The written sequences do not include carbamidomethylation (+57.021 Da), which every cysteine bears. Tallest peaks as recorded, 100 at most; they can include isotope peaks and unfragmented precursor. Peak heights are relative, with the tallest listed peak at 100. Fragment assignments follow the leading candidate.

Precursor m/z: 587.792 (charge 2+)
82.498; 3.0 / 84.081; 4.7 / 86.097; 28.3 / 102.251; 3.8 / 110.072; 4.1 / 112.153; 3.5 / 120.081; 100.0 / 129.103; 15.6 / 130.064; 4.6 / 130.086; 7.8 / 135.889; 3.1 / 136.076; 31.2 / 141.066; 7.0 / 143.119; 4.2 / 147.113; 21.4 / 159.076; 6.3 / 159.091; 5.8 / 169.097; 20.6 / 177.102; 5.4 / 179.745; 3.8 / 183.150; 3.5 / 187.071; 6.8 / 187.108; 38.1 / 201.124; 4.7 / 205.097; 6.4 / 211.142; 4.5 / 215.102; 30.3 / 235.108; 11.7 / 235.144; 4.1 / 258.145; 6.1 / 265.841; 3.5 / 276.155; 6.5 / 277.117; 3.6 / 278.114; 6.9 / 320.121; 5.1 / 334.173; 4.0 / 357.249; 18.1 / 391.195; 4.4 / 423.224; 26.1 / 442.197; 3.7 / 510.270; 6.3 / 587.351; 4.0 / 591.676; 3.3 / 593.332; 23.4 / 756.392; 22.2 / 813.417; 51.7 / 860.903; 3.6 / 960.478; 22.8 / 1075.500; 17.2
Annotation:
147.113,y1+ +K
276.155,y2+ +E
423.224,y3+ +F
593.332,y5+ +GL
756.392,y6+ +Y
813.417,y7+ +G
960.478,y8+ +F
1075.500,y9+ +D
215.102,b2+ +VD
129.103,y1-H2O+
130.086,y1-NH3+
258.145,y2-H2O+
187.108,a2+
334.173,a3+
177.102,int(FG-CO)
205.097,int(FG)
277.117,int(FE)
278.114,int(GYG)
320.121,int(DFG)
391.195,int(GYGL)
84.081,immonium K-NH3
86.097,immonium L/I
120.081,immonium F
136.076,immonium Y
Best match: VDFGYGLFEK (0.99)
Mods: none
Calculated monoisotopic mass: 1173.5706 Da
Explained intensity: 77%
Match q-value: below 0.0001
From protein: Large ribosomal subunit protein uL3 (BJF96_g443, A0A2J8CI74)
Species: Verticillium dahliae
Observed mass: 1173.569 Da
Order not shown by the fragments: G6-L7

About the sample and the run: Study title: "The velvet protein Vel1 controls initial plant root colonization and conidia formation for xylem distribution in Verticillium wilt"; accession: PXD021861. The sample was prepared from Verticillium dahliae JR2. Digestion enzyme: trypsin. Mass spectrometer: Q Exactive HF. Multiply charged fragments may be listed at their singly charged m/z, since the data were charge-deconvoluted.